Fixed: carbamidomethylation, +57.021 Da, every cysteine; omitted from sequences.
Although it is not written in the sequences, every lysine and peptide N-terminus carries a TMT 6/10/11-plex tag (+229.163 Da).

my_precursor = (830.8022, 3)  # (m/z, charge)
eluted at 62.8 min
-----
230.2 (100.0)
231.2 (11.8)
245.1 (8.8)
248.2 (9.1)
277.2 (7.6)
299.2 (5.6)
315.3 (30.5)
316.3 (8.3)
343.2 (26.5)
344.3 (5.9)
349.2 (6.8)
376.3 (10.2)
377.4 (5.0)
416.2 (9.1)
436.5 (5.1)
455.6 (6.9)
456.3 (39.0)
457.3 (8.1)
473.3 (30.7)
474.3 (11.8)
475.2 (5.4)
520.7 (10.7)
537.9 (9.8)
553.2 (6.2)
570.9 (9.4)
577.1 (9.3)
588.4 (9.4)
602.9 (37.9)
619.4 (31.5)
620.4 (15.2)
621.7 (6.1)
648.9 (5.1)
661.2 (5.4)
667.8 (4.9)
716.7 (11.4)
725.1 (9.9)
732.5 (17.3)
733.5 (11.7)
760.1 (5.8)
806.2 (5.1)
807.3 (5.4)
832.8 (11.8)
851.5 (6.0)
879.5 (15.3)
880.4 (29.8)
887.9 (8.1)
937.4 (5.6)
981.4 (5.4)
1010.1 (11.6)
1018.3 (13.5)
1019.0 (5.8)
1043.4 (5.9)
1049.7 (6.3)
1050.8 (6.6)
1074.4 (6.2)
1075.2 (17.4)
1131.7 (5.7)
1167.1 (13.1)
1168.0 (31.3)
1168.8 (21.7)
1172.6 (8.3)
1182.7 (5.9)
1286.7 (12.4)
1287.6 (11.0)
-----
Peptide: ILYLFYEDMKENPK (99%)
Theoretical neutral mass: 2489.3849 Da; Bond coverage: 9 of 13; Species: Mus musculus
Interpreted peaks:
-----
230.2 (100.0) "?"
231.2 (11.8) "?"
245.1 (8.8) "?"
248.2 (9.1) "?"
277.2 (7.6) "?"
299.2 (5.6) "?"
315.3 (30.5) "a1"
316.3 (8.3) "?"
343.2 (26.5) "b1"
344.3 (5.9) "?"
349.2 (6.8) "?"
376.3 (10.2) "y1"
377.4 (5.0) "?"
416.2 (9.1) "?"
436.5 (5.1) "?"
455.6 (6.9) "?"
456.3 (39.0) "b2"
457.3 (8.1) "b2 isotope"
473.3 (30.7) "y2"
474.3 (11.8) "y2 isotope"
475.2 (5.4) "?"
520.7 (10.7) "?"
537.9 (9.8) "?"
553.2 (6.2) "?"
570.9 (9.4) "?"
577.1 (9.3) "?"
588.4 (9.4) "?"
602.9 (37.9) "y6^2+"
619.4 (31.5) "b3"
620.4 (15.2) "b3 isotope"
621.7 (6.1) "?"
648.9 (5.1) "?"
661.2 (5.4) "?"
667.8 (4.9) "?"
716.7 (11.4) "?"
725.1 (9.9) "y8^2+"
732.5 (17.3) "b4"
733.5 (11.7) "?"
760.1 (5.8) "?"
806.2 (5.1) "?"
807.3 (5.4) "?"
832.8 (11.8) "?"
851.5 (6.0) "?"
879.5 (15.3) "?"
880.4 (29.8) "y10^2+"
887.9 (8.1) "b10^2+"
937.4 (5.6) "?"
981.4 (5.4) "?"
1010.1 (11.6) "?"
1018.3 (13.5) "y12^2+"
1019.0 (5.8) "?"
1043.4 (5.9) "?"
1049.7 (6.3) "?"
1050.8 (6.6) "?"
1074.4 (6.2) "?"
1075.2 (17.4) "?"
1131.7 (5.7) "?"
1167.1 (13.1) "?"
1168.0 (31.3) "?"
1168.8 (21.7) "?"
1172.6 (8.3) "?"
1182.7 (5.9) "?"
1286.7 (12.4) "b8"
1287.6 (11.0) "b8 isotope"
-----

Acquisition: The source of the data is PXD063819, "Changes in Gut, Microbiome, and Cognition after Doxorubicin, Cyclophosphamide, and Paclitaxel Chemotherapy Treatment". The sample was taken from Mus musculus. Digested with trypsin. Mass spectrometer: Orbitrap Eclipse. Fragment masses are of low resolution, good to about 0.5 m/z.